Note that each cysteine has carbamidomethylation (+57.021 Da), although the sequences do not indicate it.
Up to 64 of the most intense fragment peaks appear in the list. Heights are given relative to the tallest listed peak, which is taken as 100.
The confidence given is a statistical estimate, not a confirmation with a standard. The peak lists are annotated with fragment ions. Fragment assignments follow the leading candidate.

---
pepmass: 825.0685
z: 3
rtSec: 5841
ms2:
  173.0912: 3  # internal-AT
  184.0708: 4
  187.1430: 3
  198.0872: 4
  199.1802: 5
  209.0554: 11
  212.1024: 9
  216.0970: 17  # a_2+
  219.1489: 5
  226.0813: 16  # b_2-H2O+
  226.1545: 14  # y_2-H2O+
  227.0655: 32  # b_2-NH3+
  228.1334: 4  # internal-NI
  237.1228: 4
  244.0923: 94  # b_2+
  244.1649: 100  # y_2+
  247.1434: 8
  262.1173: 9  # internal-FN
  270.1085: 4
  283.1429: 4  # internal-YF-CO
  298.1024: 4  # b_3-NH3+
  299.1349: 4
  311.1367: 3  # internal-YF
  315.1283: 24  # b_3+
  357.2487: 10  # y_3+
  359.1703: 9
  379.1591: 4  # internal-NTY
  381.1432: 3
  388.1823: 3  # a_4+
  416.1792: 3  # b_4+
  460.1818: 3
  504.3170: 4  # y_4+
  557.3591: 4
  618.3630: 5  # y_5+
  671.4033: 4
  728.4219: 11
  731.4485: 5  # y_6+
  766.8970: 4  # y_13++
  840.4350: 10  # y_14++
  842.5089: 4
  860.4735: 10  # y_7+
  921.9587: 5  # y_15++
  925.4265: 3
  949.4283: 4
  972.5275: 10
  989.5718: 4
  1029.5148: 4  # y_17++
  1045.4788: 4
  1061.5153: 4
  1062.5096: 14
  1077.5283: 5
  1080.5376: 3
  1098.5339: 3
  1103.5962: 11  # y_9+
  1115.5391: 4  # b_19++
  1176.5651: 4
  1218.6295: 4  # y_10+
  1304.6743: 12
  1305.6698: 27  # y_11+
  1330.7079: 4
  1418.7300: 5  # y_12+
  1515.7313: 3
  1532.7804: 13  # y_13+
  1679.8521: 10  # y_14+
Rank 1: DQATNTYFNISDN(deam)KEINFLPK (prob. 95%)
Mods: deamidation on N13 | Calculated mass: 2472.1809 Da | Precursor error: +1.1 ppm | From protein: Glucosyltransferase-I (gtfB, P08987) | Protein's organism: Streptococcus mutans | Precursor neutral mass: 2472.184 Da | Stretches of unproven order: D1-Q2, N5-T6, N13-K14, P20-K21

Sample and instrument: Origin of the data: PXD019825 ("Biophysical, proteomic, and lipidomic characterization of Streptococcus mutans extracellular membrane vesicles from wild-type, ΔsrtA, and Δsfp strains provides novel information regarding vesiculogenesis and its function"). The sample was sourced from Streptococcus mutans serotype C. Streptococcus mutans wild type and deletion mutants of sortase A and the 4'-phosphopantetheinyl transferase Sfp were compared. These runs are the proteomes of cytoplasmic membrane preparations from each strain. The design tests how the gene deletions change the membrane proteome. Experimental condition: material: cytoplasmic membrane; medium: Terleckyj defined medium; genotype: srtA deletion. Proteolysis: trypsin. Note that the instrument was Q Exactive HF.